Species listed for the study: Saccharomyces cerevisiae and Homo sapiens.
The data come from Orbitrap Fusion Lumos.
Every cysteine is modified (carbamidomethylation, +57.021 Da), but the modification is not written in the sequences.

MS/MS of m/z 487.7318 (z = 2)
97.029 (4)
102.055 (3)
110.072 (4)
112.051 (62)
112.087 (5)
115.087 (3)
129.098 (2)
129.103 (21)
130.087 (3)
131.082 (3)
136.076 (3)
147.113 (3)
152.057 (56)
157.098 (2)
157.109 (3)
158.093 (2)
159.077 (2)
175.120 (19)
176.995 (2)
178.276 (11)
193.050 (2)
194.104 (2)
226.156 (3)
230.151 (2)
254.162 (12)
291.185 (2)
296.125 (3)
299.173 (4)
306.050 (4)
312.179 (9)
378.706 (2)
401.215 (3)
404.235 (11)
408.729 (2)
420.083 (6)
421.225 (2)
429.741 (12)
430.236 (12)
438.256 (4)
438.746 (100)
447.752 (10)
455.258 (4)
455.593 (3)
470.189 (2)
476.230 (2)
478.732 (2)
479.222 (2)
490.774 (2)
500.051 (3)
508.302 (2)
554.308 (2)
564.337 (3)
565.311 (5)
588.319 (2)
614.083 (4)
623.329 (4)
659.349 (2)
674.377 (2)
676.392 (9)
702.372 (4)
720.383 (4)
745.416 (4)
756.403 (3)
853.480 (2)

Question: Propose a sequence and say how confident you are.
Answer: RPS[+79.9663]LEHR, 99%

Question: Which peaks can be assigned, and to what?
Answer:
mz,ion
175.120,y1
312.179,y2
554.308,y4
254.162,b2
157.109,y1-H2O
158.093,y1-NH3
623.329,y5-H3PO4
720.383,y6-H3PO4
565.311,b5-H3PO4
702.372,b6-H3PO4
438.746,precursor-H3PO4++
478.732,precursor-H2O++
479.222,precursor-NH3++
102.055,immonium E
110.072,immonium H
112.087,immonium R-NH3

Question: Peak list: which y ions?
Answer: y1, y2 and y4.

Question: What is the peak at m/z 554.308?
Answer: m/z 554.308: y4, the last 4 residues (LEHR), charge 1+.